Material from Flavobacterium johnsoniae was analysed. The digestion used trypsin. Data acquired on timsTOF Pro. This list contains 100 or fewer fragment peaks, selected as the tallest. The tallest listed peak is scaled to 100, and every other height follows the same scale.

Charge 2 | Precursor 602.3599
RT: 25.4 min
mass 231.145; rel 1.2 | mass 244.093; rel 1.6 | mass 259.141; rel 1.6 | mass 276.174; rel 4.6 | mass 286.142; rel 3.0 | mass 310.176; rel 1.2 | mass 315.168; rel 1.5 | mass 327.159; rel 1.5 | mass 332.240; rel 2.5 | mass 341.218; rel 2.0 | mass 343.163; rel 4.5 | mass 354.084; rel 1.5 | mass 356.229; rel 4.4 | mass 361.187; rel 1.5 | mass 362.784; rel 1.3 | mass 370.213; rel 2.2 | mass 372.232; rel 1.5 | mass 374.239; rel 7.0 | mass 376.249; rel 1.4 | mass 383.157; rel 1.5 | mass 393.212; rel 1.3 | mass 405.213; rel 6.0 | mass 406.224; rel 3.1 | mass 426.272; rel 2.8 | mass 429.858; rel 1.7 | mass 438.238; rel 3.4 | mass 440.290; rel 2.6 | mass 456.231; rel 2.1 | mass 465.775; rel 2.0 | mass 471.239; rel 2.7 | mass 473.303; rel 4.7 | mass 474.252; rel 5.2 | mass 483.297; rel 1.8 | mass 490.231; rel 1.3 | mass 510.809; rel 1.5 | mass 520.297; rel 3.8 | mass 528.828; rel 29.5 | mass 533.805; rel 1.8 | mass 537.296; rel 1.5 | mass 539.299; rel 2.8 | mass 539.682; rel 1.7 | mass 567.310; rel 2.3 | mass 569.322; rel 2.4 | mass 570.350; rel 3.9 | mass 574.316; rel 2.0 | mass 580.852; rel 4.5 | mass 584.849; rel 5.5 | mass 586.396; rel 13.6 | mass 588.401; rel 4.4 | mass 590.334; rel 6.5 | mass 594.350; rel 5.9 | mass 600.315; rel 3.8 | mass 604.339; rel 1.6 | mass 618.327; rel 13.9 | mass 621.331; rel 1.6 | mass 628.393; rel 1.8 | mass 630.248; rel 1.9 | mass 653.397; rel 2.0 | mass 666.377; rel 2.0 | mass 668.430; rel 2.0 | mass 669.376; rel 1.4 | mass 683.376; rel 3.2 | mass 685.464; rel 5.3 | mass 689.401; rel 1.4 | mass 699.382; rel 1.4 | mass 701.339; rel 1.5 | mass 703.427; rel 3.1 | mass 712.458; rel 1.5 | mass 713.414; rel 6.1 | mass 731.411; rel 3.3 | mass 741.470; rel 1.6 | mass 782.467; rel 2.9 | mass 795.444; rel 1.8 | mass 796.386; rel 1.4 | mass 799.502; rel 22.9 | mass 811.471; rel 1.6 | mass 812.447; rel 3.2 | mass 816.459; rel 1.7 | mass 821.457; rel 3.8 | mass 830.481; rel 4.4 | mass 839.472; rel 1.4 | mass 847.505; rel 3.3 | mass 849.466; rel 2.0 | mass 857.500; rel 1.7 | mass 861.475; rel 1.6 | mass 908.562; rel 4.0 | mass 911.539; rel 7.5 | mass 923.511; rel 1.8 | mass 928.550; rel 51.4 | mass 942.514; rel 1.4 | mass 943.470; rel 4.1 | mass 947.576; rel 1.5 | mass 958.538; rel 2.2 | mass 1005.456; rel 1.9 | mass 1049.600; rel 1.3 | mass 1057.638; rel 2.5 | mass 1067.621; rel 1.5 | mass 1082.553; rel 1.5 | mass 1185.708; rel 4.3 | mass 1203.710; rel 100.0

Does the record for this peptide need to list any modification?
Negative.

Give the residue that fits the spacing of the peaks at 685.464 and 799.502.
It works out to 114.038, which fits asparagine (N) (residue mass 114.043).

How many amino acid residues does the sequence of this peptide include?
The peptide is 10 residues long.

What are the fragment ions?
{"374.239": "y(3) +QVK", "473.303": "y(4) +V", "586.396": "y(5) +I", "685.464": "y(6) +V", "799.502": "y(7) +N", "928.550": "y(8) +E", "528.828": "y(9)++ +K", "276.174": "b(2) +FK", "405.213": "b(3) +E", "618.327": "b(5) +NV", "731.411": "b(6) +I", "830.481": "b(7) +V", "958.538": "b(8) +Q", "356.229": "y(3)-H2O", "668.430": "y(6)-NH3", "259.141": "b(2)-NH3", "600.315": "b(5)-H2O", "520.297": "b(9)-H2O++", "590.334": "a(5)", "1203.710": "precursor", "341.218": "int IVQ", "343.163": "int ENV", "426.272": "int NVIV", "440.290": "int VIVQ"}

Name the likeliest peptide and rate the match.
FKENVIVQVK
Match probability: 99%

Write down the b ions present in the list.
b2, b3, b5, b6, b7 and b8.

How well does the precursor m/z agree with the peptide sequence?
Calc. m/z 602.3584, error +2.4 ppm.